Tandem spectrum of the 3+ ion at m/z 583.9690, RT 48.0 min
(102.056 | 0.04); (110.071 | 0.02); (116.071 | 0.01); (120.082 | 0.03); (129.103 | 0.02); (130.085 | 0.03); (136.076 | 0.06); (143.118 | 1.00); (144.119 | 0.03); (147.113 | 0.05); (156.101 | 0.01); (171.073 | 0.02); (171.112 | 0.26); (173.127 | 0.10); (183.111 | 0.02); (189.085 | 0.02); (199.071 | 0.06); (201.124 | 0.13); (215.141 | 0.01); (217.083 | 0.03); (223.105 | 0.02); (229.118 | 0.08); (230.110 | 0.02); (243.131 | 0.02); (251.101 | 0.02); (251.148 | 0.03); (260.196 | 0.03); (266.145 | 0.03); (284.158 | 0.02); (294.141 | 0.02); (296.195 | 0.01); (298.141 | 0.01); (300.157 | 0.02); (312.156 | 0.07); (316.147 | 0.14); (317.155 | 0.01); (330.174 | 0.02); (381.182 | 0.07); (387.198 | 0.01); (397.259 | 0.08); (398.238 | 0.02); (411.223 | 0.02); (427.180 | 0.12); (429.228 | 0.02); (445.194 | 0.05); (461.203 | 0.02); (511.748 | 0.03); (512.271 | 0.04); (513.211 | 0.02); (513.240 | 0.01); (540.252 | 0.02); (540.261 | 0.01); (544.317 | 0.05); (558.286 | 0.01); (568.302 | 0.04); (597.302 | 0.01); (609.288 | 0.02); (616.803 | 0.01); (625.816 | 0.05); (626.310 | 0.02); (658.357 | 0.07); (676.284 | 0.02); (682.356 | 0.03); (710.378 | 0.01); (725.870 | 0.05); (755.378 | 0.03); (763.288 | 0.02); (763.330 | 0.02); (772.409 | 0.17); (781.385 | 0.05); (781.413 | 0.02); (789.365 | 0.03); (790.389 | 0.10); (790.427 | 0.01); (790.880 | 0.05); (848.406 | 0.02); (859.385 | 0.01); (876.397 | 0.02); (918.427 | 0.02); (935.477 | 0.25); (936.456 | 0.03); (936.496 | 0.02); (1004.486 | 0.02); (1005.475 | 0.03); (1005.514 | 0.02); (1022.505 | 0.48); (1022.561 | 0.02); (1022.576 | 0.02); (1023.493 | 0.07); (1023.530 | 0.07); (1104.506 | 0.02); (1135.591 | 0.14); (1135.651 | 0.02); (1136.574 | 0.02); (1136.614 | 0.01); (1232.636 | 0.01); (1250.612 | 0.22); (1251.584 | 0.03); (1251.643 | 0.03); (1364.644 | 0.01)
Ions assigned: 147.113 y1 | 260.196 y2 | 397.259 y3 | 544.317 y4 | 658.357 y5 | 772.409 y6 | 935.477 y7 | 1022.505 y8 | 511.748 y8++ | 1135.591 y9 | 568.302 y9++ | 1250.612 y10 | 625.816 y10++ | 682.356 y11++ | 725.870 y12++ | 790.389 y13++ | 171.112 b2 | 300.157 b3 | 129.103 y1-H2O | 130.085 y1-NH3 | 755.378 y6-NH3 | 1004.486 y8-H2O | 1005.475 y8-NH3 | 616.803 y10-H2O++ | 781.385 y13-H2O++ | 710.378 b7-H2O | 143.118 a2 | 173.127 int. SL-CO | 183.111 int. SL-H2O | 199.071 int. ES-H2O | 201.124 int. SL | 215.141 int. IE-CO | 217.083 int. ES | 229.118 int. LD | 243.131 int. IE | 251.101 int. SY | 251.148 int. HL | 445.194 int. ESLD | 102.056 E immonium | 110.071 H immonium | 120.082 F immonium | 136.076 Y immonium
Leading candidate: GIESLDLSYNNFHLK, probability 99%
Precursor mass error: +6.7 ppm
Intensity explained: 72%
Bonds covered: 13 of 14
Order not fixed by the main ion series: G1-I2

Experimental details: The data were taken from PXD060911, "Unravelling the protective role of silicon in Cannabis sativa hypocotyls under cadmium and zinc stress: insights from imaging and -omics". Taxonomy: Cannabis sativa. Recorded for this sample: material: hypocotyl; treatment: cadmium + silicon. Proteins were digested with trypsin. Tandem mass spectra were obtained on TripleTOF 6600 by means of CID fragmentation.